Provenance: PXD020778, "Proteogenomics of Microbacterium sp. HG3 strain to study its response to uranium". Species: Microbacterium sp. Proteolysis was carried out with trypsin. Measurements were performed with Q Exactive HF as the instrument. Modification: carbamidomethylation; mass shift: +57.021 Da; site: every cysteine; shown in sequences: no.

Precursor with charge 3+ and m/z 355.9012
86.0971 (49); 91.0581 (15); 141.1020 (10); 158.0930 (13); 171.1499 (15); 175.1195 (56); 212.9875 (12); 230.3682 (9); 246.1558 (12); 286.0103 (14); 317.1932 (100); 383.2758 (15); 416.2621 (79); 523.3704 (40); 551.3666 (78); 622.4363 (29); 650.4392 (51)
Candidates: {"LRLPAVVAAR": 0.99}
Molecular formula: C48H88N16O11
Calculated monoisotopic mass: 1064.6818 Da
Share of listed intensity explained: 87%
Bonds covered: 6 of 9
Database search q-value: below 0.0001
Precursor neutral mass: 1064.682 Da
Residues whose order the peaks leave open: L1-L3, P4-A5
What each peak is:
317.1932: y3
416.2621: y4
551.3666: b5
175.1195: y1
650.4392: b6
86.0971: imm(L/I)
523.3704: a5
622.4363: a6
383.2758: b3
158.0930: y1-NH3
246.1558: y2